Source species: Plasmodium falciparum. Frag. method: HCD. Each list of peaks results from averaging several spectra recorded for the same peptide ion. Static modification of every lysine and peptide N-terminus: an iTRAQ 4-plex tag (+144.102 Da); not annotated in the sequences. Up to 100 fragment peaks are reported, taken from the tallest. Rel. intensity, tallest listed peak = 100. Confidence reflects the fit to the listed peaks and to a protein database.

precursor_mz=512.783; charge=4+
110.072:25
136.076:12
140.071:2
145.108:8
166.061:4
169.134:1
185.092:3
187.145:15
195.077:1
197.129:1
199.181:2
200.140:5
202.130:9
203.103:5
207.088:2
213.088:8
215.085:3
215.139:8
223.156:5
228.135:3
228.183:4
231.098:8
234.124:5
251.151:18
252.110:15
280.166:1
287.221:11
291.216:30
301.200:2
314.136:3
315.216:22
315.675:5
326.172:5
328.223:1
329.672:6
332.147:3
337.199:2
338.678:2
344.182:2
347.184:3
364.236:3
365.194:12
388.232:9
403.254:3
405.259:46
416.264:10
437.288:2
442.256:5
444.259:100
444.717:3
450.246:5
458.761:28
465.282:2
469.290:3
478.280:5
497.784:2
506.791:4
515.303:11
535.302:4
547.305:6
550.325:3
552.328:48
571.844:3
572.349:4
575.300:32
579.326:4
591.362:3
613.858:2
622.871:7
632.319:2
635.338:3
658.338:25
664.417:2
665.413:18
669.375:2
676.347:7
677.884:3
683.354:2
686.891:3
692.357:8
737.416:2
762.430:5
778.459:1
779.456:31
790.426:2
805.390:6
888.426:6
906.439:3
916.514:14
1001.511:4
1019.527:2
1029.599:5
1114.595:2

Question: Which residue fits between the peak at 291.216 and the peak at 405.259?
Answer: With a residue mass of 114.043, asparagine (N) matches the gap of 114.043.

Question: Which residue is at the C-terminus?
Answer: Lysine, i.e. K.

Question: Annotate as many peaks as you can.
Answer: 291.216 y1, 405.259 y2, 552.328 y3, 665.413 y4, 779.456 y5, 916.514 y6, 458.761 y6^2, 1029.599 y7, 515.303 y7^2, 571.844 y8^2, 686.891 y10^2, 737.416 y11^2, 202.130 b1, 315.216 b2, 444.259 b3, 575.300 b4, 676.347 b5, 805.390 b6, 906.439 b7, 1019.527 b8, 635.338 b10^2, 692.357 b11^2, 388.232 y2-NH3, 535.302 y3-NH3, 762.430 y5-NH3, 450.246 y6-NH3^2, 506.791 y7-NH3^2, 613.858 y9-NH3^2, 677.884 y10-H2O^2, 658.338 b5-H2O, 888.426 b7-H2O, 1001.511 b8-H2O, 1114.595 b9-H2O, 683.354 b11-H2O^2, 287.221 a2, 416.264 a3, 547.305 a4, 187.145 int. TI-CO, 197.129 int. TI-H2O, 200.140 int. NI-CO, 203.103 int. TE-CO, 213.088 int. TE-H2O, 215.139 int. TI, 223.156 int. LH-CO, 228.135 int. NI, 231.098 int. TE, 251.151 int. LH, 252.110 int. HN, 314.136 int. TET-H2O, 326.172 int. ETI-H2O, 328.223 int. TIL, 332.147 int. TET, 344.182 int. ETI, 364.236 int. ILH, 365.194 int. LHN, 465.282 int. TILH, 478.280 int. ILHN, 110.072 imm. H, 145.108 intact tag, 572.349 y8^2 13C

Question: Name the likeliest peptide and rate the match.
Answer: GIEMTETILHNIFNK
Est. probability: 0.99
Could also be: none found

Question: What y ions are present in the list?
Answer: y1, y2, y3, y4, y5, y6, y7, y8, y10 and y11.

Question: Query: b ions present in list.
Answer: b1, b2, b3, b4, b5, b6, b7, b8, b10 and b11.

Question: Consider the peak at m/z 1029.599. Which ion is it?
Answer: The ion y7 accounts for m/z 1029.599: the last 7 residues (LHNIFNK), charge 1+.